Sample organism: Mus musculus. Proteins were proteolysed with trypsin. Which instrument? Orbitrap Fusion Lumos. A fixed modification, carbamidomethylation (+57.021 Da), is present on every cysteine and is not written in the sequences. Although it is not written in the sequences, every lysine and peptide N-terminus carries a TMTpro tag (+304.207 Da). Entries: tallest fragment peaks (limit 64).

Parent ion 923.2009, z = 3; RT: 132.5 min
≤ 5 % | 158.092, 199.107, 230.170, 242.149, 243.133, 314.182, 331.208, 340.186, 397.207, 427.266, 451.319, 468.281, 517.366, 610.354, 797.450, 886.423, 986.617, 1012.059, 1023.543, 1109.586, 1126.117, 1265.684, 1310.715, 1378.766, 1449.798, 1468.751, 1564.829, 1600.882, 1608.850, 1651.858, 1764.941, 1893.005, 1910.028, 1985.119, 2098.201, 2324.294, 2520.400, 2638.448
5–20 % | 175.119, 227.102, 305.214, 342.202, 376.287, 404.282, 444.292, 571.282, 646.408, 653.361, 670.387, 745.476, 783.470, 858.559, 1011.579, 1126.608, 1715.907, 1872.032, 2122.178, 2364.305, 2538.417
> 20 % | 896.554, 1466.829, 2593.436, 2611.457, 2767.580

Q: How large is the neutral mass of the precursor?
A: 2766.581 Da, i.e. (m/z − 1.00728) × 3.

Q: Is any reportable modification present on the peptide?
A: The answer is no.

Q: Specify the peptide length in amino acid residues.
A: 22 residues.

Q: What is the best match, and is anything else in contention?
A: {"VLEVLQLSDALRDDILPELGVR": "secure"}

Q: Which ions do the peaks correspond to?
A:
- y1, 175.119
- y3, 331.208
- y4, 444.292
- y6, 670.387
- y7, 783.470
- y8, 896.554
- y9, 1011.579
- y10, 1126.608
- y13, 1466.829
- y17, 1910.028
- y18++, 1012.059
- y19, 2122.178
- y20++, 1126.117
- y21, 2364.305
- b1, 404.282
- b2, 517.366
- b3, 646.408
- b4, 745.476
- b5, 858.559
- b6, 986.617
- b14, 1872.032
- b15, 1985.119
- b16, 2098.201
- b18, 2324.294
- y1-NH3, 158.092
- y3-NH3, 314.182
- y4-NH3, 427.266
- y6-NH3, 653.361
- y10-NH3, 1109.586
- y11-NH3, 1265.684
- y12-NH3, 1378.766
- y13-NH3, 1449.798
- y14-NH3, 1564.829
- y15-NH3, 1651.858
- y16-NH3, 1764.941
- y17-NH3, 1893.005
- a1, 376.287
- precursor, 2767.580
- PE-CO internal, 199.107
- PE internal, 227.102
- LQ internal, 242.149
- LE internal, 243.133
- LPE internal, 340.186
- LEV internal, 342.202
- PELG internal, 397.207
- tag ion, 305.214